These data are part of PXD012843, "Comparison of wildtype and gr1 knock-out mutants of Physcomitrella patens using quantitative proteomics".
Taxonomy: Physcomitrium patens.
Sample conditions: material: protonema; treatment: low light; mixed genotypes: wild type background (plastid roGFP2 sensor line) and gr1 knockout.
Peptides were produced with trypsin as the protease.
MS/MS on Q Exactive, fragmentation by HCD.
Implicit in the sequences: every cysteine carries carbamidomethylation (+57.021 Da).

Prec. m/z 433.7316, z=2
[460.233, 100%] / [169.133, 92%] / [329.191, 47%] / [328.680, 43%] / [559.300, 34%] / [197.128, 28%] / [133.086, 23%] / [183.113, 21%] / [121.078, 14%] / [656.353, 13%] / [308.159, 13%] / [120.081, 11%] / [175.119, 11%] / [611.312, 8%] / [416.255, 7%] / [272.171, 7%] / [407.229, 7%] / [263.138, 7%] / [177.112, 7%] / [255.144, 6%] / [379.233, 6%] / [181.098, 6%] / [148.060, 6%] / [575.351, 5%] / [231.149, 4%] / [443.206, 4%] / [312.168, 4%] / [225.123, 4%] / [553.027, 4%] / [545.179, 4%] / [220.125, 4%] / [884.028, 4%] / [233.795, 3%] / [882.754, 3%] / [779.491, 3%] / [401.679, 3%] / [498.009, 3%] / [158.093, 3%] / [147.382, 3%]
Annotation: 175.119 -> y1, 272.171 -> y2, 329.191 -> y3, 460.233 -> y4, 559.300 -> y5, 656.353 -> y6, 328.680 -> y6(2+), 308.159 -> b3, 407.229 -> b4, 158.093 -> y1-17, 255.144 -> y2-17, 312.168 -> y3-17, 443.206 -> y4-17, 183.113 -> a2, 379.233 -> a4, 169.133 -> VP-28 internal, 197.128 -> VP internal
Interpretation: [-17.0265]-QVPVMGPR (0.99)
PTMs: cyclisation to pyroglutamate on the N-terminus; Molecular formula: C38H63N11O10S; Share of listed intensity explained: 76%; Bonds covered: 6 of 7; Neutral mass: 865.449 Da; Order taken from the database: Q1-V2